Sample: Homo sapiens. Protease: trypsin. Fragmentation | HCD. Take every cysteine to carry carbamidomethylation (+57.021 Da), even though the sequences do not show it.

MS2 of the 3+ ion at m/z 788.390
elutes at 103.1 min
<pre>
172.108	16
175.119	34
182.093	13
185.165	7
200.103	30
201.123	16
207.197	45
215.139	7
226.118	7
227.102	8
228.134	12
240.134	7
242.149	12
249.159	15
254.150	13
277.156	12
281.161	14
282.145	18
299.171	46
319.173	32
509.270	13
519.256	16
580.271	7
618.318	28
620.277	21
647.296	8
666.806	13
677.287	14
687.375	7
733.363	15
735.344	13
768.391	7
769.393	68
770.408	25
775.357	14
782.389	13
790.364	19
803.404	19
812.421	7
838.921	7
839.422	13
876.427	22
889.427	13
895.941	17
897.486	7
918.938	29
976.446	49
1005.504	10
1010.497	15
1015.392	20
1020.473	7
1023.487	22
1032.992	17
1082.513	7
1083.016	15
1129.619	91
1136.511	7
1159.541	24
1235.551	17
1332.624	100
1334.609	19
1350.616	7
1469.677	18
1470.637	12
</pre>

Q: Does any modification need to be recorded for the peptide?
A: Yes, the following: deamidation on N5.

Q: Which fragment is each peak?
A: 175.119 y1 | 319.173 y3 | 677.287 y6 | 790.364 y7 | 889.427 y8 | 1020.473 y9 | 1235.551 y12 | 1332.624 y13 | 666.806 y13^2 | 1469.677 y14 | 735.344 y14^2 | 918.938 y18^2 | 976.446 y19^2 | 1032.992 y20^2 | 1082.513 y21^2 | 200.103 b2 | 299.171 b3 | 182.093 b2-H2O | 281.161 b3-H2O | 282.145 b3-NH3 | 509.270 b5-H2O | 172.108 a2 | 782.389 p-H2O^3 | 226.118 PGA internal | 228.134 IN internal | 1083.016 y21^2 13C

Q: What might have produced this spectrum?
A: QAVIN[Deamidated]GPNVHPGASMVINEDGSR
Estimated confidence: 0.98